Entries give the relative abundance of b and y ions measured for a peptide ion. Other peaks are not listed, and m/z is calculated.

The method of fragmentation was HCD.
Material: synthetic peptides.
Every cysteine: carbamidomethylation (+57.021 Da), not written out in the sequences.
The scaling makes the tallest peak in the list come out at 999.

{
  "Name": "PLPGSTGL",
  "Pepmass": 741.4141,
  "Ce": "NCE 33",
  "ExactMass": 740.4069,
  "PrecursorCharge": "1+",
  "mz": [189.123,211.144,290.171,365.218,377.203,434.225,452.250,531.277,644.361],
  "I": [20,60,30,10,20,20,20,999,70],
  "annotation": ["y2+","b2+","y3+","b4+","y4+","y5+","b5+","y6+","y7+"]
}

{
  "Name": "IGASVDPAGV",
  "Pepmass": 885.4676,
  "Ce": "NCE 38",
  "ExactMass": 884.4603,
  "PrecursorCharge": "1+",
  "mz": [118.086,171.113,175.108,242.150,246.145,329.182,343.198,428.250,458.225,543.277],
  "I": [70,649,130,310,240,150,999,30,140,60],
  "annotation": ["y1+","b2+","y2+","b3+","y3+","b4+","y4+","b5+","y5+","b6+"]
}

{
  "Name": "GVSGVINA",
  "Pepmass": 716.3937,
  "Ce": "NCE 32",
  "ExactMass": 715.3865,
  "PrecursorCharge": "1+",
  "mz": [157.097,204.098,244.129,301.151,317.182,400.219,513.303,560.304],
  "I": [130,370,789,999,370,949,230,40],
  "annotation": ["b2+","y2+","b3+","b4+","y3+","b5+","b6+","y6+"]
}

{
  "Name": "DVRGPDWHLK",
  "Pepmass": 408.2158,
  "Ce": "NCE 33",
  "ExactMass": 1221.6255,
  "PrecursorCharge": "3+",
  "mz": [147.113,186.106,199.132,214.616,215.103,260.197,263.143,292.171,371.204,397.256,398.211,426.722,428.225,482.225,504.772,525.278,538.767,554.307,583.335,640.305,698.362,826.384,852.436,963.443],
  "I": [699,40,120,40,50,330,20,210,210,440,30,20,579,40,190,480,30,60,180,999,140,120,20,20],
  "annotation": ["y1+","b3++","y3++","b4++","b2+","y2+","b5++","y4++","b3+","y3+","y6++","y7++","b4+","b8++","y8++","b5+","b9++","y9++","y4+","b6+","y5+","b7+","y7+","b8+"]
}

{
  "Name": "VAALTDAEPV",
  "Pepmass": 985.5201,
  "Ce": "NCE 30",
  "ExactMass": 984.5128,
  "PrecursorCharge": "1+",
  "mz": [118.086,171.113,215.139,242.150,355.234,456.282,530.246,571.309,642.346,771.388],
  "I": [70,190,969,999,420,260,200,400,500,370],
  "annotation": ["y1+","b2+","y2+","b3+","b4+","b5+","y5+","b6+","b7+","b8+"]
}

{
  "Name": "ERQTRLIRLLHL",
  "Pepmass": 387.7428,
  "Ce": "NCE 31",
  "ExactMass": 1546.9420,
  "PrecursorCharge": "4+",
  "mz": [132.102,269.161,286.151,336.183,351.881,382.245,382.761,389.575,392.725,421.607,427.270,439.303,472.956,527.317,583.859,640.401],
  "I": [300,60,20,80,250,20,20,190,20,60,430,50,999,30,30,200],
  "annotation": ["y1+","y2+","b2+","b5++","b8+++","y3+","y6++","b9+++","b6++","y10+++","b10+++","y7++","b11+++","b8++","b9++","b10++"]
}

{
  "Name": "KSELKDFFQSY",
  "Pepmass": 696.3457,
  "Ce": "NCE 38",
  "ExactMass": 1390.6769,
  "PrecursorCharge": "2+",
  "mz": [182.081,216.134,269.113,345.177,351.195,397.172,424.729,458.261,498.263,586.356,701.383,848.451,934.430,995.520,1047.515],
  "I": [999,117,584,143,39,52,52,311,65,208,156,156,78,143,52],
  "annotation": ["y1+","b2+","y2+","b3+","b6++","y3+","b7++","b4+","b8++","b5+","b6+","b7+","y7+","b8+","y8+"]
}

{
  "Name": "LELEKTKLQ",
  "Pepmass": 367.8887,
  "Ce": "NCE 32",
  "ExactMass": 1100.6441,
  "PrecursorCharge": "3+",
  "mz": [147.076,243.134,260.160,309.203,373.724,388.255,421.753,430.266,489.303,494.787,617.398,746.441,842.498,859.525],
  "I": [999,666,416,83,42,354,21,166,603,104,562,354,42,21],
  "annotation": ["y1+","b2+","y2+","y5++","y6++","y3+","b7++","y7++","y4+","y8++","y5+","y6+","b7+","y7+"]
}

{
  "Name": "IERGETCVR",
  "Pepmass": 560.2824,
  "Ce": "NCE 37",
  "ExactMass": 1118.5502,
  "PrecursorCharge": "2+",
  "mz": [175.119,243.134,274.187,399.235,423.692,434.218,439.219,503.740,535.266,585.299,664.308,686.347,721.330,846.377,945.446],
  "I": [999,210,110,150,60,120,889,200,410,200,100,240,939,440,210],
  "annotation": ["y1+","b2+","y2+","b3+","b7++","y3+","y7++","y8++","y4+","b5+","y5+","b6+","y6+","b7+","b8+"]
}